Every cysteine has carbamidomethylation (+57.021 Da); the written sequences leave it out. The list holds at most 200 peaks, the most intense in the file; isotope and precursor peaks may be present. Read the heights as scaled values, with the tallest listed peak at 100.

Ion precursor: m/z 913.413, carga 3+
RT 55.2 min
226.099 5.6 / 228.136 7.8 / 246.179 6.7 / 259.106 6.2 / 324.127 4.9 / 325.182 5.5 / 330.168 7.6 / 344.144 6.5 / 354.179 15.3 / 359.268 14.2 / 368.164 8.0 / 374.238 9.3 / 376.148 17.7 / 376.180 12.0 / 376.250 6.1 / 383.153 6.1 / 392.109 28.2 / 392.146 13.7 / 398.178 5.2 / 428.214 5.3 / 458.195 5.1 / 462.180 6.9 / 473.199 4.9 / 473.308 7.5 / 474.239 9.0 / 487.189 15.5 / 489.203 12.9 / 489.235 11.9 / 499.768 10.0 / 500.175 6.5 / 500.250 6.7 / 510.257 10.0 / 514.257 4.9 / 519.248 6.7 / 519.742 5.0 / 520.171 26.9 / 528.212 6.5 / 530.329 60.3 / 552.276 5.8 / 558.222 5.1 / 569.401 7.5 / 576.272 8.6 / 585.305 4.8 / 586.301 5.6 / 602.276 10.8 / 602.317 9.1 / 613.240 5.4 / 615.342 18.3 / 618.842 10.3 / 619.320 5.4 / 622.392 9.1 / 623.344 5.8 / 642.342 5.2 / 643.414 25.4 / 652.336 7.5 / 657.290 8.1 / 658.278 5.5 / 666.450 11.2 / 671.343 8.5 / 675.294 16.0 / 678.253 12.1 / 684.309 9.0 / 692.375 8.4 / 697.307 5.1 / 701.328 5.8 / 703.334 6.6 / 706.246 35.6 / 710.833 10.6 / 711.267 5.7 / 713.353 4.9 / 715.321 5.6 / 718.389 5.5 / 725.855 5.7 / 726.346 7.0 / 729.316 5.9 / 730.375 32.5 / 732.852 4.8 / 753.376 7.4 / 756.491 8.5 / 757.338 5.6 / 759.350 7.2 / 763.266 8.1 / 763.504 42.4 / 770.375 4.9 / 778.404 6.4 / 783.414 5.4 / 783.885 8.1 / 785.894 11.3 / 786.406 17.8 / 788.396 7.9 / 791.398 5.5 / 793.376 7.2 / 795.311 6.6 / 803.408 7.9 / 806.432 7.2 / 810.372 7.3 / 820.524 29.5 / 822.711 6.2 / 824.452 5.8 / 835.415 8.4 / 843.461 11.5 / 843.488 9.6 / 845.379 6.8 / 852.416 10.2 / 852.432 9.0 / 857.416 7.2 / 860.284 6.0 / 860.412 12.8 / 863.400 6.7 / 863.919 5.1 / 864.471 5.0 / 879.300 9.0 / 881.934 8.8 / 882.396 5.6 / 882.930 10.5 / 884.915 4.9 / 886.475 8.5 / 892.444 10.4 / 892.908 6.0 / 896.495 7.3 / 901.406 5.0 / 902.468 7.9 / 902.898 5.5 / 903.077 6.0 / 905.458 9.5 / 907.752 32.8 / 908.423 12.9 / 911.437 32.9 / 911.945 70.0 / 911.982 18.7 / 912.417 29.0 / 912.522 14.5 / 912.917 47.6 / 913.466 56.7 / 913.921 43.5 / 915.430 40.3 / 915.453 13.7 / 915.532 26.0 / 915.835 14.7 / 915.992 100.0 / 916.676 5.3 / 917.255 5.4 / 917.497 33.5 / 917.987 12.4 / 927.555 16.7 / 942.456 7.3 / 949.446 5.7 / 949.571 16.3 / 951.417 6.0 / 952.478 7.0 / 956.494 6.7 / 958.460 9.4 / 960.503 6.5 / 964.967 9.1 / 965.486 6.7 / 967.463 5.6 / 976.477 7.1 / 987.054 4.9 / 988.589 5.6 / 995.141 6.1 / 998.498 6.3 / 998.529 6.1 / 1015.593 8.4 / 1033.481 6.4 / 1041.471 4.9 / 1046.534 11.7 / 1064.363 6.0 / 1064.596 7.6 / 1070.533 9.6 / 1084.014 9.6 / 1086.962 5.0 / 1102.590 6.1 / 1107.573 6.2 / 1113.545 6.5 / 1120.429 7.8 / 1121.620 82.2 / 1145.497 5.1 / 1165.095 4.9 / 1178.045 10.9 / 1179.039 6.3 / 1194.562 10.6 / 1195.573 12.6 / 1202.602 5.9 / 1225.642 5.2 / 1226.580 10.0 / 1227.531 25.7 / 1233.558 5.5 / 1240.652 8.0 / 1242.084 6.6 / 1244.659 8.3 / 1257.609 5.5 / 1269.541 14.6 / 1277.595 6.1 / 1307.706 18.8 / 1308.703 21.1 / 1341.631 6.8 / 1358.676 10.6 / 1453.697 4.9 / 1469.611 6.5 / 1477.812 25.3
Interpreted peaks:
- 374.238: y3 +VQK
- 473.308: y4 +V
- 530.329: y5 +G
- 643.414: y6 +I
- 756.491: y7 +L
- 927.555: y9 +GN
- 1244.659: y12 +DDS
- 1358.676: y13 +N
- 392.146: b3 +FDE
- 489.203: b4 +P
- 675.294: b6 +SV
- 671.343: y13-NH3²⁺
- 908.423: y17-H2O²⁺
- 558.222: b5-H2O
- 657.290: b6-H2O
Interpretation: FDEPSVDDSEMQNDDSGNLIGVVQK, probability 90%
Modified residues: none
Chemical formula: C113H176N30O47S
Calculated mass: 2737.2025 Da
Explained intensity: 9%
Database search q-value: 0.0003
Stretches of unproven order: F1-E3, S5-V6, D7-Q12, D14-S16, G17-N18, V23-K25
Further peaks fit a co-eluting peptide: DEM[Oxidation]QWGDEGPPPLLVK, 2+, precursor 913.94. Ions: y2 246.179, b3 392.109, b4 520.171, y5 569.401, y6 666.450, b5 706.246, b6 763.266, y7 763.504, y8 820.524, y9 949.571, b9 1064.363, y10 1064.596, y11 1121.620

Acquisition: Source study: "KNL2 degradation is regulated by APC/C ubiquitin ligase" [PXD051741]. The sample was taken from Arabidopsis thaliana. Experimental condition: extract: IgG bead affinity purification, in-gel tryptic digest. The proteins had been digested by trypsin. MS/MS acquired on maXis.